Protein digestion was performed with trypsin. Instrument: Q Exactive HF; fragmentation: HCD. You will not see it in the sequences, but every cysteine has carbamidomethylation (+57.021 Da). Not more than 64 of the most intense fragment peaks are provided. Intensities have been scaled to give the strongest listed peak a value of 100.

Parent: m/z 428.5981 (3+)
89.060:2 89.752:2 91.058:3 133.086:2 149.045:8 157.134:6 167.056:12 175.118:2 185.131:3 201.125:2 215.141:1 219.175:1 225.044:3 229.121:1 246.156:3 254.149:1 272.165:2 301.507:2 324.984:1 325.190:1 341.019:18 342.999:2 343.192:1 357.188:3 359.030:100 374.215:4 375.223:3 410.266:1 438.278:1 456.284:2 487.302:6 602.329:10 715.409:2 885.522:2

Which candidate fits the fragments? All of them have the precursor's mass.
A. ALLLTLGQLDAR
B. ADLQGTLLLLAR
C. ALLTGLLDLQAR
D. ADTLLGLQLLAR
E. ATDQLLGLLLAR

C. b and y ions matched: 4 for A, 2 for B, 9 for C, 2 for D and 2 for E.

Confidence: 99%
Labelled peaks: 157.134 [a2]; 175.118 [y1]; 185.131 [b2]; 246.156 [y2]; 357.188 [y3-NH3]; 374.215 [y3]; 438.278 [b5-H2O]; 456.284 [b5]; 487.302 [y4]; 602.329 [y5]; 715.409 [y6]; 885.522 [y8]